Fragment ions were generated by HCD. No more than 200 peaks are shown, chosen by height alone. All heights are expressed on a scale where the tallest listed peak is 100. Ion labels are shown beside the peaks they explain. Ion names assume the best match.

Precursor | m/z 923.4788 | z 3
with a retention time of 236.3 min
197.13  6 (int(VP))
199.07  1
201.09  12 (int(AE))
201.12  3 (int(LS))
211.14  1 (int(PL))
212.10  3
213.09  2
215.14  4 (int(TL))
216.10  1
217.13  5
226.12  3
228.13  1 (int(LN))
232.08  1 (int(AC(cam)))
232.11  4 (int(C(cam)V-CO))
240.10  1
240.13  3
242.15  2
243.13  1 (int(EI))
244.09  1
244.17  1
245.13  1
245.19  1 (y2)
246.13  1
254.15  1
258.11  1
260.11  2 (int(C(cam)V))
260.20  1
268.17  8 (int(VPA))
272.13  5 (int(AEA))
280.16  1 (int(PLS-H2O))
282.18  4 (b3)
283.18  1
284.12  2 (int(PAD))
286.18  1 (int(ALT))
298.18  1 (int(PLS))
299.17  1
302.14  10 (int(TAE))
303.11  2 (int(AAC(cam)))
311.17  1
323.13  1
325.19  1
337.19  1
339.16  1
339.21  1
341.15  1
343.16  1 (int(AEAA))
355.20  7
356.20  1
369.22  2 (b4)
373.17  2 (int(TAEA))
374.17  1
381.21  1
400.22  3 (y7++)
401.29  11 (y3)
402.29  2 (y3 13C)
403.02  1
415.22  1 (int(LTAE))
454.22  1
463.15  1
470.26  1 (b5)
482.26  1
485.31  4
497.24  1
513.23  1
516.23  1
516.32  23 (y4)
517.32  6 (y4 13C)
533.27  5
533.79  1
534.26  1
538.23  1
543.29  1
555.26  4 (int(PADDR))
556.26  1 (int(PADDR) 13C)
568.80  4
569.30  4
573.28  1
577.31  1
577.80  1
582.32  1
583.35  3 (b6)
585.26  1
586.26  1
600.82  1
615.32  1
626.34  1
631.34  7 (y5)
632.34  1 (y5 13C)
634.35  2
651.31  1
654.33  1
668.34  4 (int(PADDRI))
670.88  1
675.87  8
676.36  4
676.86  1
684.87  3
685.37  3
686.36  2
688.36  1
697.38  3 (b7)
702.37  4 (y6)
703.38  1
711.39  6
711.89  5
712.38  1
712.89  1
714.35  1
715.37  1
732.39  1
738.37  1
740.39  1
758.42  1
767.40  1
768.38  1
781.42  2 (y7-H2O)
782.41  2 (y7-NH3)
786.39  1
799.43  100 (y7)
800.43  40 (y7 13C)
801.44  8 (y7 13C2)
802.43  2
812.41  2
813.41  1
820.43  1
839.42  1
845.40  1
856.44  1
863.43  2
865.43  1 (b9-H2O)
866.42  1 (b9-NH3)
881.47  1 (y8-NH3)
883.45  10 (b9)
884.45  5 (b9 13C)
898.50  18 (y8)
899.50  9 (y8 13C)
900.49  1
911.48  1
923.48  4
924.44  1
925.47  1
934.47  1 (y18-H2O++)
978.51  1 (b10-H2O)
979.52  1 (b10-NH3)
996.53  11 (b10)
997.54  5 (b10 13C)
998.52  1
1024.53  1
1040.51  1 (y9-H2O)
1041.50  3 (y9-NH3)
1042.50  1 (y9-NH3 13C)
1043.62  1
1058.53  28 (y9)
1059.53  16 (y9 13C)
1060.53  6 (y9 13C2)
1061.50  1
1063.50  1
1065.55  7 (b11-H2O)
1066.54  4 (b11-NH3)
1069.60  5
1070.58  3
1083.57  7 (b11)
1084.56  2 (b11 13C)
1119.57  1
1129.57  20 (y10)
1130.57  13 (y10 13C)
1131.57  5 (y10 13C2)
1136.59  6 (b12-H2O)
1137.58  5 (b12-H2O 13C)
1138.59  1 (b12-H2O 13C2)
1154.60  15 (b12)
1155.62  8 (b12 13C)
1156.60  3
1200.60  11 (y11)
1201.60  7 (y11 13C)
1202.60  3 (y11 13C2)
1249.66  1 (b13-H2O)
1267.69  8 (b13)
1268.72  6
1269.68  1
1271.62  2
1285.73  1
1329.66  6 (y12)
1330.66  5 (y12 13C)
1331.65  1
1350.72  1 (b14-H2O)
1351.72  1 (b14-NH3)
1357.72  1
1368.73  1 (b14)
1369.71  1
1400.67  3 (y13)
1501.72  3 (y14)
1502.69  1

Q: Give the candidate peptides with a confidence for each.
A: APLSTLNGEISALTAEAAC(cam)VPADDRIL
Probability: 0.99

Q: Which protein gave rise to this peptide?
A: DNA-binding protein inhibitor ID-1 (ID1, P41134), residues 127 to 153.

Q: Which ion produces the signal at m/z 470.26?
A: The peak at m/z 470.26 belongs to b5, i.e. the first 5 residues (APLST), charge 1+.

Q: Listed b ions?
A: b3, b4, b5, b6, b7, b9, b10, b11, b12, b13 and b14.